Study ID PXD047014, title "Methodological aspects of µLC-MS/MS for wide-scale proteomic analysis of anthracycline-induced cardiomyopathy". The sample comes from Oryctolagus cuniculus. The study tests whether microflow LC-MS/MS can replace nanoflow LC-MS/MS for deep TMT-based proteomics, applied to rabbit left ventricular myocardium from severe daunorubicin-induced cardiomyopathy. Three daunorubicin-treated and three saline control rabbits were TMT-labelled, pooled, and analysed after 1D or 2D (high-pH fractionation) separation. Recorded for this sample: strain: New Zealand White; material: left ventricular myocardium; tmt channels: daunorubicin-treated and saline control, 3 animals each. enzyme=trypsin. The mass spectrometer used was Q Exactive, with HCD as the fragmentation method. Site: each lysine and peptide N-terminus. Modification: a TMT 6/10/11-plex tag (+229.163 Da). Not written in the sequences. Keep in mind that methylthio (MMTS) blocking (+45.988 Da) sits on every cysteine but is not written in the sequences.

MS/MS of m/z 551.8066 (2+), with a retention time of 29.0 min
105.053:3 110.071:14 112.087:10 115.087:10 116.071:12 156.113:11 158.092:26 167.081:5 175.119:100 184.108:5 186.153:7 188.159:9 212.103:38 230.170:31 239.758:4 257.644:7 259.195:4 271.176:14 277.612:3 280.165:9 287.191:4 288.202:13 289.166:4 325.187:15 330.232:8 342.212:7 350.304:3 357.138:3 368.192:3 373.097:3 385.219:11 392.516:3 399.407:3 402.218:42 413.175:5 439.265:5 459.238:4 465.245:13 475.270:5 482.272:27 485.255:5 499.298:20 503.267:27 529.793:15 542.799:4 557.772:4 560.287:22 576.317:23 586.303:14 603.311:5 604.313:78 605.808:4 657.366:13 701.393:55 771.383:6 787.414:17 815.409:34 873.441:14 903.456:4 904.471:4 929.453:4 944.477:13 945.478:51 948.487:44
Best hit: GDTTPNLR
Posterior probability: 0.98
Molecular formula: C43[13C]4H80N13[15N]O16
Mass error: +0.5 ppm
Matched intensity: 63%
Bonds covered: 6 of 7
Protein match: Ankyrin 3 (ANK3, G1SJX5)
Precursor neutral mass: 1101.599 Da
Stretches of unproven order: P5-N6
Peaks accounted for:
imm. R-NH3	112.09
y1-NH3	158.09
y1	175.12
int. PN-CO	184.11
int. PN	212.10
whole tag	230.17
a1	259.20
y2-NH3	271.18
b1	287.19
y2	288.20
int. PNL	325.19
y3-NH3	385.22
b2	402.22
a3	475.27
y4-NH3	482.27
b3-H2O	485.26
y4	499.30
b3	503.27
precursor-H2O²⁺	542.80
a4	576.32
b4-H2O	586.30
b4	604.31
y6	701.39
a6	787.41
b6	815.41